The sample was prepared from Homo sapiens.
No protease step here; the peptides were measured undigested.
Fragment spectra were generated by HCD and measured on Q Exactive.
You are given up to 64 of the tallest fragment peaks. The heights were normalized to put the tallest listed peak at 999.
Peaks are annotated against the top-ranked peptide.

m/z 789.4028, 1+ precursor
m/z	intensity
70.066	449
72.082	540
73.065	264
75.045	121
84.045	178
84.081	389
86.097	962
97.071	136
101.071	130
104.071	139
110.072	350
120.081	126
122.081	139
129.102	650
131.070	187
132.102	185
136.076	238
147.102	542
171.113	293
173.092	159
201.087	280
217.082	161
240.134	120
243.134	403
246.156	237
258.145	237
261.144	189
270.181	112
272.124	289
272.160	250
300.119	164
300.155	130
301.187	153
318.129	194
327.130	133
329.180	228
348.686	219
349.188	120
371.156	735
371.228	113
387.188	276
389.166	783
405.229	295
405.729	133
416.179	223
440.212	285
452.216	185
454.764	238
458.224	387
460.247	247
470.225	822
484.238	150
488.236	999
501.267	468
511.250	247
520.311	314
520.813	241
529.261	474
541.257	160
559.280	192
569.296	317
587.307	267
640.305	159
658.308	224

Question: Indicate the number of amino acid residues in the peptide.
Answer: Its length is 7 residues.

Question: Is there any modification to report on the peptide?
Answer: No, nothing to report.

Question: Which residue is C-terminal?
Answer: L/I, that is, leucine or isoleucine.

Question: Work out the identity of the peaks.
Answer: 132.102 is y(1) +L | 261.144 is y(2) +E | 201.087 is b(2) +AE | 329.180 is b(3) +K | 458.224 is b(4) +E | 529.261 is b(5) +A | 658.308 is b(6) +E | 243.134 is y(2)-H2O | 440.212 is b(4)-H2O | 511.250 is b(5)-H2O | 640.305 is b(6)-H2O | 173.092 is a(2) | 301.187 is a(3) | 501.267 is a(5) | 387.188 is int(EKE) | 84.045 is imm(E-H2O) | 84.081 is imm(K-NH3) | 86.097 is imm(L/I)

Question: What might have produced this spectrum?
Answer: AEKEAEL - probable